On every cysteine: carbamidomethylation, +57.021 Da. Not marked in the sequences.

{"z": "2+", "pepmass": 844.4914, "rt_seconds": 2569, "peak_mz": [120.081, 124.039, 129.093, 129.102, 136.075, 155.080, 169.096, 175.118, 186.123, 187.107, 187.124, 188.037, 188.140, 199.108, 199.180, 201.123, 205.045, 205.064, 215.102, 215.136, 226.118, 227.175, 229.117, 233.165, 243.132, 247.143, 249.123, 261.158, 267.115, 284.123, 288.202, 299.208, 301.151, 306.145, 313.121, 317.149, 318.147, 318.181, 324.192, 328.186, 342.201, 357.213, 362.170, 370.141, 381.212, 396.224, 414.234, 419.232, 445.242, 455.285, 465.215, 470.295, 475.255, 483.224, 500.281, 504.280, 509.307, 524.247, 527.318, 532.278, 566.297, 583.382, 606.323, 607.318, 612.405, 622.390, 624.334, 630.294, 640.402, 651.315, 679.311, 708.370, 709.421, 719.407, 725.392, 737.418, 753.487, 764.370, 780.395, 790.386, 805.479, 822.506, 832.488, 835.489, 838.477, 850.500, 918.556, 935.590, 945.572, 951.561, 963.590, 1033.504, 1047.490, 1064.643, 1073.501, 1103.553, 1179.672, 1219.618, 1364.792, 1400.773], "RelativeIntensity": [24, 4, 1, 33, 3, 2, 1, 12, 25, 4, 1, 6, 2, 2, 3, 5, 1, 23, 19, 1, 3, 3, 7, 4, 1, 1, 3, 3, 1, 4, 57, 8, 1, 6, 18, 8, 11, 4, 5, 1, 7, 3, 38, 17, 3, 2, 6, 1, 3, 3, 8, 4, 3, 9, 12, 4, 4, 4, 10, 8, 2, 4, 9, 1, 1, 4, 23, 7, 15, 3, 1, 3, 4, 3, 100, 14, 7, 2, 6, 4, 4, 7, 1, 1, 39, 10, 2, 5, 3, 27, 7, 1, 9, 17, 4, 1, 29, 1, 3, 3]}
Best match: [-17.0265]-QVLGKDLLLPQPDLR
Posterior probability: 0.99
Runners-up: none in contention
Elemental formula: C77H130N20O22
Share of listed intensity explained: 56%
Bond coverage: 10 of 14
From protein: Leucine-rich alpha-2-glycoprotein (LRG1, P02750)
Residues: 225-239
Species: Homo sapiens
Precursor neutral mass: 1686.968 Da
Labelled peaks: y1 (175.118) | int GK (186.123) | int GK+i (187.124) | int LL-CO (199.180) | int DL-CO (201.123) | int PQ (226.118) | int LL (227.175) | int DL (229.117) | y2 (288.202) | int LGK (299.208) | int GKD (301.151) | b3 (324.192) | int DLL (342.201) | int KDL (357.213) | b4 (381.212) | int LGKD (414.234) | int DLLL (455.285) | int KDLL (470.295) | y4 (500.281) | b5 (509.307) | b6-H2O (606.323) | b6 (624.334) | y6-NH3 (708.370) | a7 (709.421) | b7-H2O (719.407) | y6 (725.392) | b7 (737.418) | a8 (822.506) | b8-H2O (832.488) | prec-H2O^2 (835.489) | y7 (838.477) | b8 (850.500) | a9 (935.590) | b9-H2O (945.572) | y8 (951.561) | b9 (963.590) | y9 (1064.643) | y10 (1179.672) | y12 (1364.792) | b13 (1400.773)

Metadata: The biological material was derived from Homo sapiens. Sample conditions: material: urine; clinical group: healthy; extract: protein fraction (ultrafiltration retentate, digested); fraction: fraction 3-5; method: LC-MS/MS, Q Exactive. Fragmented using HCD.